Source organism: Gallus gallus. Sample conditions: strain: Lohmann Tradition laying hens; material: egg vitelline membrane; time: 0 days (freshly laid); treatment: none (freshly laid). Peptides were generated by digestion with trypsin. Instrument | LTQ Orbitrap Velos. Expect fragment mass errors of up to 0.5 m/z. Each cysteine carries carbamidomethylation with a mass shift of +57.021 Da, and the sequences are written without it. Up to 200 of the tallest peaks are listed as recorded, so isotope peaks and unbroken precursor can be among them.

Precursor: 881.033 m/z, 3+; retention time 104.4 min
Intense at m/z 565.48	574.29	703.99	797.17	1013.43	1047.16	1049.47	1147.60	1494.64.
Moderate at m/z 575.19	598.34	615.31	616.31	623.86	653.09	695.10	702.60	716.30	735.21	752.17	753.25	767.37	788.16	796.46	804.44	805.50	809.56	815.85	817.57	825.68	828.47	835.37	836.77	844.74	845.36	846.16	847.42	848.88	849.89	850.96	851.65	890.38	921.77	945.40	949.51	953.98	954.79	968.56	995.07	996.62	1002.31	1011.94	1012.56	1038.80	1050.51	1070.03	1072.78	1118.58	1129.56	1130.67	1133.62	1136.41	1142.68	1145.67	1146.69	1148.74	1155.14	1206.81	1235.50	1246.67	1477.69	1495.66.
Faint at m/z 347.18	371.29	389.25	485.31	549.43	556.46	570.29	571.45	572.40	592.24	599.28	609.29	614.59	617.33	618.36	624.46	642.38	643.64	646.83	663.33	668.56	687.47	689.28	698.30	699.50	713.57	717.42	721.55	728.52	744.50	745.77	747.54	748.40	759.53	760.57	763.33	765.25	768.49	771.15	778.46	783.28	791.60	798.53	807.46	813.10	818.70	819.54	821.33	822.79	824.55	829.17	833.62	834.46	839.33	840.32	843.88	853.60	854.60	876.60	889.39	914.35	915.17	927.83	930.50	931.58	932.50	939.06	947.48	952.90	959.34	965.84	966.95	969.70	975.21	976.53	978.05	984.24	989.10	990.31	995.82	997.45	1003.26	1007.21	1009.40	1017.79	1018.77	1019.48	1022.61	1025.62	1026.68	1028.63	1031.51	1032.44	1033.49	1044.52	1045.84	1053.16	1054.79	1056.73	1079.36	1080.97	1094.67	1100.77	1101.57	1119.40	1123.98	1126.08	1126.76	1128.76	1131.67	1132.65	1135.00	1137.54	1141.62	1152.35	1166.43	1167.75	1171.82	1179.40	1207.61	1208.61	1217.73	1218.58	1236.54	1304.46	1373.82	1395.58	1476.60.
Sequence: SDCGEWQWSVCVPTNGDCGLGTR
Match probability: 99%
Mods: only the fixed ones; Chemical formula: C108H161N33O39S3; Calculated monoisotopic mass: 2640.0792 Da; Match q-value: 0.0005; Organism: Gallus gallus; Precursor neutral mass: 2640.077 Da; Order not fixed by the main ion series: S1-E5, Q7-W8, G19-L20, G21-R23
Assignments: 485.31 y5-H2O+ | 565.48 y11-H2O++ | 574.29 y11++ | 623.86 y12++ | 663.33 y6+ | 703.99 y13++ | 735.21 b6+ | 778.46 y7+ | 796.46 b13++ | 797.17 y15++ | 835.37 y8+ | 845.36 b7-H2O+ | 949.51 y9+ | 953.98 y17++ | 1047.16 y18++ | 1049.47 b8+ | 1050.51 y10+ | 1070.03 b18++ | 1136.41 b9+ | 1137.54 b9+ M+1 | 1147.60 y11+ | 1148.74 y11+ M+1 | 1155.14 b20++ | 1235.50 b10+ | 1236.54 b10+ M+1 | 1246.67 y12+ | 1395.58 b11+ | 1494.64 b12+ | 1495.66 b12+ M+1